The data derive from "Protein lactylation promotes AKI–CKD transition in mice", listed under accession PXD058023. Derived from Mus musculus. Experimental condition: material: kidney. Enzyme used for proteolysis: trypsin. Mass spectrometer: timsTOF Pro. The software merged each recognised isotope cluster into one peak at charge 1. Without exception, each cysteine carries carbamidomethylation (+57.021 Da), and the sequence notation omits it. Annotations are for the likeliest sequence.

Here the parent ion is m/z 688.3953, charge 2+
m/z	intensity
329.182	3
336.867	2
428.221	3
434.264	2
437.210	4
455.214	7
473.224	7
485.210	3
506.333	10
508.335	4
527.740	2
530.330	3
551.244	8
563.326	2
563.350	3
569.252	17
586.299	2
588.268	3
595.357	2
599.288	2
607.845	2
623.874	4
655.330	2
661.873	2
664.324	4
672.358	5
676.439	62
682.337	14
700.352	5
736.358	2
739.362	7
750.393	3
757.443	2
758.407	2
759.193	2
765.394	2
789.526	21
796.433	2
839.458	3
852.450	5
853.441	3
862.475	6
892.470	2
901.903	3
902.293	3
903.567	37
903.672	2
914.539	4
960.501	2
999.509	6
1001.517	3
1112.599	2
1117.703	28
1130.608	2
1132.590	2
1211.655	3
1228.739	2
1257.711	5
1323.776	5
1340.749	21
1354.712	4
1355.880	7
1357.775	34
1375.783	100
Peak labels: 329.182 [int. K[+86.0368]N] | 455.214 [b3-H2O] | 473.224 [b3] | 506.333 [y4] | 569.252 [b4-H2O] | 623.874 [y10++] | 672.358 [a5] | 676.439 [y6] | 682.337 [b5-H2O] | 700.352 [b5] | 739.362 [b6-H2O] | 789.526 [y7] | 852.450 [b7-H2O] | 903.567 [y8] | 999.509 [b8-H2O] | 1112.599 [b9-H2O] | 1117.703 [y9] | 1130.608 [b9] | 1228.739 [y10-H2O] | 1375.783 [precursor]
Best candidate: EEK[+86.0368]NLGLFIVK
Probability: 90%
Mods: hydroxyisobutyrylation on K3; Elemental formula: C64H106N14O19; Theoretical neutral mass: 1374.7759 Da; Mass error: +0.1 ppm; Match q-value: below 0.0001; Taxon: Mus musculus; Precursor neutral mass: 1374.776 Da; Order not shown by the fragments: G6-L7, F8-I9, V10-K11